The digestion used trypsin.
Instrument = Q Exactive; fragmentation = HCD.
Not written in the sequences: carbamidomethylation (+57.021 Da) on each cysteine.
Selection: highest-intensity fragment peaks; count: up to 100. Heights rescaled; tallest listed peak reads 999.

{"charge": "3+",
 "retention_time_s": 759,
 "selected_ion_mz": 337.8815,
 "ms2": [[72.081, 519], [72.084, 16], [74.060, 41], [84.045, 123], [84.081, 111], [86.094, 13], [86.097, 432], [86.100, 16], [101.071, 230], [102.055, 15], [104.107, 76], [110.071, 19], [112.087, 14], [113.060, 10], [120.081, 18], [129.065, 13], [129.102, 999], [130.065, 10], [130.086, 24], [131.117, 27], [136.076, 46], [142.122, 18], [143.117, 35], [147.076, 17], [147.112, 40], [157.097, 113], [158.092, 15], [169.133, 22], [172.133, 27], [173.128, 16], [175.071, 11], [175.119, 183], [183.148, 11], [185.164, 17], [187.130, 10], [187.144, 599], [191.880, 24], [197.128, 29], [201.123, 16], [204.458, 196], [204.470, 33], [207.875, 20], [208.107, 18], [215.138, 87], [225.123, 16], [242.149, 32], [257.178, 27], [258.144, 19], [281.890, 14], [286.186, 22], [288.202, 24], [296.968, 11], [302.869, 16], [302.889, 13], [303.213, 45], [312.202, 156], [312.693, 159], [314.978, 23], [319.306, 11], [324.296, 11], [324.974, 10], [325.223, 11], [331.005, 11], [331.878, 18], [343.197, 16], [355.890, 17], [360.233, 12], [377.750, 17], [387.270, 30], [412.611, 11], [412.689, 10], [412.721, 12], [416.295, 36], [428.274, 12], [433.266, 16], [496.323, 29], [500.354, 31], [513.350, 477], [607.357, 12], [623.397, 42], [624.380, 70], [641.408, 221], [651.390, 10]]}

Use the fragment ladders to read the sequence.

The precursor, m/z 337.8815 with charge state 3+, has neutral mass 1010.623 Da.

y-ion ladder, read starting at the C-terminus, from H2O plus a proton (19.018):
y1 175.119: +156.101 = R
y2 303.213: +128.094 = K
y3 416.295: +113.082 = L/I
y4 513.350: +97.055 = P
y5 641.408: +128.058 = Q
What is left from the last y ion to MH+: 370.22 = residues left unassigned

b ions: N-terminus first, starting mass one proton (1.007):
b? 157.097: +156.090 = possibly R, or G + V (order not shown)
b? 258.144: +101.047 = T

From b 258.144, y 641.408 and the neutral mass: 113.09 = L/I

Together the steps give <gap 156.090>TLQPLKR, with each open stretch written as its mass. Any L could be I.

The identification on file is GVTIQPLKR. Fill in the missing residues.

156.090 Da is GV, whose residues add up to 156.090.
Total: 1010.624 Da calculated, 1010.623 Da from the precursor.

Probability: 99%
Fragment matches: a2 = 129.102, TI-CO internal = 187.144, imm(V) = 72.081, y4 = 513.350, imm(L/I) = 86.097, imm(Q) = 101.071, y5 = 641.408, y1 = 175.119, y5-NH3^2 = 312.693, imm(Q-NH3) = 84.045, b2 = 157.097, imm(K-NH3) = 84.081, TI internal = 215.138, y5-NH3 = 624.380, y2 = 303.213, imm(T) = 74.060, y3 = 416.295, IQ internal = 242.149, TI-H2O internal = 197.128, y4-NH3 = 496.323, y4^2 = 257.178, y2-NH3 = 286.186, b3 = 258.144, prec-H2O^3 = 331.878, y6^2 = 377.750, VT internal = 201.123, VT-CO internal = 173.128, TIQ internal = 343.197, y1-NH3 = 158.092, imm(R-NH3) = 112.087, y7^2 = 428.274